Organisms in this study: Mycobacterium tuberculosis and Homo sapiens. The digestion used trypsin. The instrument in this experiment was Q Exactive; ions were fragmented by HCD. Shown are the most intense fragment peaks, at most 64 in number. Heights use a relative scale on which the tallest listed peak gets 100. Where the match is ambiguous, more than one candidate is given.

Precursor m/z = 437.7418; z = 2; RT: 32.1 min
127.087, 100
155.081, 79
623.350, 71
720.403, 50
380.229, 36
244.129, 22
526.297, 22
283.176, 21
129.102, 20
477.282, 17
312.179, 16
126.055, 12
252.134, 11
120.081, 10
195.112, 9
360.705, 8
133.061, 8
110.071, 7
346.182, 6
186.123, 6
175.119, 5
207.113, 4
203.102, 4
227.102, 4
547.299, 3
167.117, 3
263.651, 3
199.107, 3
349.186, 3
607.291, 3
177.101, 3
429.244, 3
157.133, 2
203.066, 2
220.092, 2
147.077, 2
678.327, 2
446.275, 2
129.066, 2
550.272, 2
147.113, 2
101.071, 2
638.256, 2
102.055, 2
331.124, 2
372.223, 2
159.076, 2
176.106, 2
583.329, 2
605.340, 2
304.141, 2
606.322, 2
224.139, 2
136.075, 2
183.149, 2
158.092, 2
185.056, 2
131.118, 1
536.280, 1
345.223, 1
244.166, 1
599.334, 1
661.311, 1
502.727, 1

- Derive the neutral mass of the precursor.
  Applying (m/z − 1.00728) × 2 yields 873.469 Da.

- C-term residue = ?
  Lysine [K].

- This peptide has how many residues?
  It contains 10 residues.

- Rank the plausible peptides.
  PPGPPGPAGK - 99%

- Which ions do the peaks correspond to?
  129.102 = y1-H2O; 147.113 = y1; 167.117 = a2; 177.101 = b2-H2O; 186.123 = y2-H2O; 195.112 = b2; 224.139 = a3; 252.134 = b3; 263.651 = y6^2+; 312.179 = y7^2+; 349.186 = b4; 372.223 = y4; 429.244 = y5; 526.297 = y6; 606.322 = y7-NH3; 623.350 = y7

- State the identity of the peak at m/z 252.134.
  The m/z 252.134 peak is b3, meaning the first 3 residues (PPG), charge 1+.

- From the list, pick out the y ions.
  y1, y4, y5, y6 and y7.

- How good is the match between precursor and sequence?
  Theoretical m/z = 437.7427, thus error = -2.1 ppm.